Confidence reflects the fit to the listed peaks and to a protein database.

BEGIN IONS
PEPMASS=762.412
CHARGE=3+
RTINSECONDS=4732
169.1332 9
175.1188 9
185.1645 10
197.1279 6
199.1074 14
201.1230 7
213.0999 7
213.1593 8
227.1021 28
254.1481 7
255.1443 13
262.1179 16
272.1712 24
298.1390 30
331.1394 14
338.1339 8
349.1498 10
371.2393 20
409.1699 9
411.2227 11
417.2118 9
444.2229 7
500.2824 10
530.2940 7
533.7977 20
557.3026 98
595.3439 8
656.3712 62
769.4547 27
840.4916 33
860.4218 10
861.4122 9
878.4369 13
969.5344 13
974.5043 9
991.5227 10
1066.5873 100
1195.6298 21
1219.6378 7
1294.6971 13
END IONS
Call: FNSLYGPVLVEPEALVGEVPR [firm, 99%]
Modifications: none
Intensity explained: 95%
Backbone bonds with an ion: 15 of 20
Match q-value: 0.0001
Organism: Moorella thermoacetica
Residues the ladder does not order: F1-N2, L4-V8
Ion assignments:
mz,ion
1066.5873,y(10)
557.3026,y(5)
656.3712,y(6)
840.4916,y(8)
298.1390,int PEA
227.1021,int EP
769.4547,y(7)
272.1712,y(2)
1195.6298,y(11)
371.2393,y(3)
533.7977,y(10)²⁺
262.1179,b(2)
331.1394,b(3)-H2O
199.1074,int EP-CO
255.1443,y(2)-NH3
878.4369,b(8)
1294.6971,y(12)
969.5344,y(9)
411.2227,int PEAL
500.2824,y(4)
860.4218,b(8)-H2O
349.1498,b(3)
185.1645,int VL-CO
991.5227,b(9)
175.1188,y(1)
974.5043,b(9)-NH3
169.1332,int PV-CO
861.4122,b(8)-NH3
417.2118,int YGPV
213.1593,int VL
201.1230,int SL
444.2229,b(4)-H2O
254.1481,int GPV
1219.6378,b(11)
197.1279,int PV

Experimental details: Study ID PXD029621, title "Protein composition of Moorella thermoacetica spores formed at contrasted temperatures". Sampled organism(s): Moorella thermoacetica ATCC 39073. Spores lysed by bead beating, proteins given a short SDS-PAGE migration and in-gel trypsin digestion; nanoLC C18 75-min gradient on a Q Exactive Plus, data-dependent HCD, label-free spectral counting. The sample: strain: ATCC 39073; material: spores; treatment: sporulation at 55 °C; medium: meat liver agar; extract: total spore protein extract. The protease used was trypsin. Instrument and fragmentation method: Exactive Plus, HCD.